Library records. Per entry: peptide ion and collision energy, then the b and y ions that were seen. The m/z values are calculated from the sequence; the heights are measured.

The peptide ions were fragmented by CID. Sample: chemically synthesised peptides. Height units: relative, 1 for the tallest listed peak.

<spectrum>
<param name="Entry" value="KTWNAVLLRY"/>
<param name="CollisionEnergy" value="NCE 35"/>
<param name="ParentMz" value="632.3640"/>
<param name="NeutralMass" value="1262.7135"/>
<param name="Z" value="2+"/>
<mz>182.081 230.150 301.158 332.213 338.182 407.235 416.229 451.266 463.777 517.793 530.272 541.827 564.350 568.317 601.309 663.419 700.378 734.456 813.462 848.499 926.546 1034.578 1082.647 1135.626</mz>
<height>0.008 0.074 0.025 0.005 0.225 0.009 0.053 0.302 0.011 0.029 0.039 1.000 0.548 0.033 0.177 0.627 0.134 0.485 0.097 0.528 0.117 0.862 0.030 0.922</height>
<ann>"y1" "b2" "b5^2" "y5^2" "y2" "b7^2" "b3" "y3" "b8^2" "y8^2" "b4" "b9^2" "y4" "y9^2" "b5" "y5" "b6" "y6" "b7" "y7" "b8" "y8" "b9" "y9"</ann>
</spectrum>

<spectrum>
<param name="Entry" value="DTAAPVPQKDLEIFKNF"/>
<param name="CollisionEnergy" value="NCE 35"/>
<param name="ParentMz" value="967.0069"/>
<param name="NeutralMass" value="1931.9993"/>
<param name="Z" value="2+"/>
<mz>280.129 288.119 359.156 408.224 456.209 512.259 513.269 555.277 555.293 568.801 577.316 633.322 641.346 652.330 668.377 689.864 689.872 739.406 763.398 780.389 787.932 797.419 823.451 827.446 858.970 884.467 908.484 909.493 910.503 1023.511 1025.530 1136.595 1153.625 1265.637 1281.684 1378.721 1378.737 1477.805 1525.790 1574.858 1645.895 1653.885 1716.932</mz>
<height>0.016 0.019 0.067 0.112 0.045 0.007 0.003 0.270 0.270 0.017 0.002 0.064 0.012 0.014 0.089 0.236 0.236 0.011 0.084 0.054 0.368 0.040 0.140 0.064 0.056 0.446 0.046 0.441 0.195 0.212 0.052 0.101 0.053 0.288 0.009 1.000 1.000 0.025 0.294 0.225 0.009 0.058 0.002</height>
<ann>"y2" "b3" "b4" "y3" "b5" "b10^2" "y8^2" "b6" "y4" "b11^2" "y9^2" "b12^2" "y10^2" "b7" "y5" "b13^2" "y11^2" "y12^2" "b14^2" "b8" "y13^2" "y6" "y14^2" "b15^2" "y15^2" "b16^2" "b9" "y16^2" "y7" "b10" "y8" "b11" "y9" "b12" "y10" "b13" "y11" "y12" "b14" "y13" "y14" "b15" "y15"</ann>
</spectrum>

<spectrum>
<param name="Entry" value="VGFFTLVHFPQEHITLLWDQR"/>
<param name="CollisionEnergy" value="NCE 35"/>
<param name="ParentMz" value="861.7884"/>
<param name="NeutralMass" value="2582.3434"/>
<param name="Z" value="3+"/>
<mz>303.178 304.166 359.188 418.204 451.234 451.250 466.253 552.282 573.311 591.325 604.284 637.340 655.846 665.366 717.368 764.434 768.402 770.391 826.933 830.452 841.936 877.457 901.493 910.466 931.500 960.000 990.541 1016.542 1044.584 1048.562 1067.066 1083.580 1141.094 1145.614 1181.643 1205.123 1214.134 1242.645 1273.673 1310.685 1402.715 1438.744 1535.797 1539.774 1682.865 1753.906 1819.924</mz>
<height>0.404 0.102 0.062 0.067 0.053 0.053 0.029 0.150 0.084 0.150 0.240 0.070 0.066 0.189 0.490 0.307 0.655 0.771 0.564 0.538 0.650 0.203 0.312 0.785 0.866 0.637 0.429 0.401 0.277 0.268 0.460 0.153 1.000 0.193 0.179 0.159 0.090 0.053 0.045 0.054 0.119 0.036 0.137 0.032 0.010 0.003 0.002</height>
<ann>"y2" "b3" "y5^2" "y3" "b4" "b8^2" "y7^2" "b5" "b10^2" "y9^2" "y4" "b11^2" "y10^2" "b6" "y5" "b7" "y12^2" "b13^2" "b14^2" "y6" "y13^2" "b15^2" "b8" "y14^2" "y7" "y15^2" "b17^2" "y16^2" "y8" "b9" "y17^2" "b18^2" "b19^2" "b10" "y9" "b20^2" "y19^2" "y20^2" "b11" "y10" "b12" "y11" "y12" "b13" "y13" "b15" "y14"</ann>
</spectrum>

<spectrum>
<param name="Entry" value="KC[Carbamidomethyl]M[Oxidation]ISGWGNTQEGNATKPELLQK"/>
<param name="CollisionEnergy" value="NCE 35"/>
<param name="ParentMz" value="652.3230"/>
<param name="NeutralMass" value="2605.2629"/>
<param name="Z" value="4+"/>
<mz>218.588 251.173 275.130 275.171 289.133 318.646 347.157 364.221 381.224 388.255 400.231 428.269 436.168 440.196 443.245 468.707 478.792 485.932 501.340 519.614 525.728 549.252 557.628 571.332 576.252 576.636 599.843 627.286 630.382 636.284 640.282 664.364 693.306 704.803 724.375 727.435 728.394 733.314 740.346 778.918 790.335 825.854 855.530 864.450 876.377 879.385 936.407 940.425 956.578 957.489 986.000 988.951 1027.615 1029.516 1050.450 1053.473 1151.497 1159.576 1166.557 1279.556 1327.722 1455.780</mz>
<height>0.004 0.002 0.005 0.005 0.021 0.091 0.010 0.049 0.025 0.017 0.009 0.050 0.088 0.356 0.012 0.323 0.032 0.086 0.025 0.159 0.148 0.186 0.174 0.917 0.496 0.496 0.420 0.190 0.046 0.209 0.159 0.500 0.263 0.114 0.006 0.250 0.979 0.020 0.017 0.335 0.021 0.020 1.000 0.709 0.067 0.313 0.156 0.018 0.007 0.034 0.110 0.002 0.004 0.003 0.139 0.025 0.015 0.002 0.003 0.001 0.002 0.001</height>
<ann>"b3^2" "y4^2" "b4^2" "y2" "b2" "b5^2" "b6^2" "y6^2" "y10^3" "y3" "y11^3" "y7^2" "b3" "b7^2" "y12^3" "b8^2" "y8^2" "y13^3" "y4" "y14^3" "b9^2" "b4" "y15^3" "y10^2" "b10^2" "y16^3" "y11^2" "b17^3" "y5" "b5" "b11^2" "y12^2" "b6" "b12^2" "y20^3" "y6" "y13^2" "b13^2" "b20^3" "y14^2" "b14^2" "b15^2" "y7" "y16^2" "b16^2" "b7" "b8" "b17^2" "y8" "y17^2" "y18^2" "b18^2" "y9" "y19^2" "b9" "b19^2" "b10" "y21^2" "b21^2" "b11" "y12" "y13"</ann>
</spectrum>